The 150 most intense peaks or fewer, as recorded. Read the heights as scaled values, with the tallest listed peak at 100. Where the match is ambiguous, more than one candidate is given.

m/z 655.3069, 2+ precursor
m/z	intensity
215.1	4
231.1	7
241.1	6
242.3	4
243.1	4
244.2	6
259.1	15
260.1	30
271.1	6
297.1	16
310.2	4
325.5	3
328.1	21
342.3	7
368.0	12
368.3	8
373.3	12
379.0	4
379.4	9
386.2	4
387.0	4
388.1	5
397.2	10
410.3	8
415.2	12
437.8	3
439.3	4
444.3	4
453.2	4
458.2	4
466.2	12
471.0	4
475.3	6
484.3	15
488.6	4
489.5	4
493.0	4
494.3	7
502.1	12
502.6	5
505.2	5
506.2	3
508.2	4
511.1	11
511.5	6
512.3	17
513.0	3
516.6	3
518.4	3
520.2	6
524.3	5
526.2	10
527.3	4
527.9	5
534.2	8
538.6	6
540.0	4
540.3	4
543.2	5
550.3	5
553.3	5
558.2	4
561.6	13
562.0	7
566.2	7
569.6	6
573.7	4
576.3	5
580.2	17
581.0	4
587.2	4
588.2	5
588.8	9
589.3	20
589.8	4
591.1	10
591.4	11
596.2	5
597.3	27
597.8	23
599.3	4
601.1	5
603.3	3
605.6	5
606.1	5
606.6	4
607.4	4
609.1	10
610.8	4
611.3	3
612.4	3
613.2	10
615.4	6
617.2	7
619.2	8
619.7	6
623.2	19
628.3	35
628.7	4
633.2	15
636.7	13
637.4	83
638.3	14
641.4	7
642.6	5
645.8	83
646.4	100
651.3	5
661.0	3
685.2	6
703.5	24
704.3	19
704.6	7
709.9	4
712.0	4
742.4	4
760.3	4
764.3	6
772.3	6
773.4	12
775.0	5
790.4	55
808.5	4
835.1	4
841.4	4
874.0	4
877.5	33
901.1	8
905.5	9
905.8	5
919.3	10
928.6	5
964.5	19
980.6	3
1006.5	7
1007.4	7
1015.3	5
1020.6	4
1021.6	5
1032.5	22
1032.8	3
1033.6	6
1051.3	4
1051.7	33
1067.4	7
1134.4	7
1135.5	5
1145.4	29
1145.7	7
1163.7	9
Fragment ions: a2 (231.1) | b2-H2O (241.1) | b2 (259.1) | y2 (260.1) | b3-H2O (328.1) | y3 (373.3) | b4-H2O (415.2) | y4-H2O (484.3) | b5 (520.2) | y10^2+ (526.2) | y5 (589.3) | y11^2+ (591.1) | prec-H2O^2+ (646.4) | y6 (703.5) | y7-NH3 (773.4) | y7 (790.4) | y8 (877.5) | b9-H2O (919.3) | y9 (964.5) | b10-H2O (1032.5) | y10 (1051.7) | b11-H2O (1145.4)
Putative peptide: EESSSSNSEIIK
Conf.: secure, 99%
Not ruled out: -
Monoisotopic mass: 1308.6045 Da
Explained intensity: 33%
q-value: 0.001
Protein: Flagellar associated protein (AB1Y20_016575, A0AB34IB28)
Protein positions: 222-233
Precursor neutral mass: 1308.599 Da
Residues the ladder does not order: S8-E9, I11-K12

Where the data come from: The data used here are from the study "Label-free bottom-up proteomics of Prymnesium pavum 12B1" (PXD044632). Biological source: Prymnesium parvum. Sample details: strain: 12B1; material: lyophilized cell pellet; extract: tryptic peptides (urea/SDS lysate). Proteins were subjected to digestion with trypsin. MS2 spectra: CID, acquired on Orbitrap Fusion. Fragment tolerance: 0.5 m/z.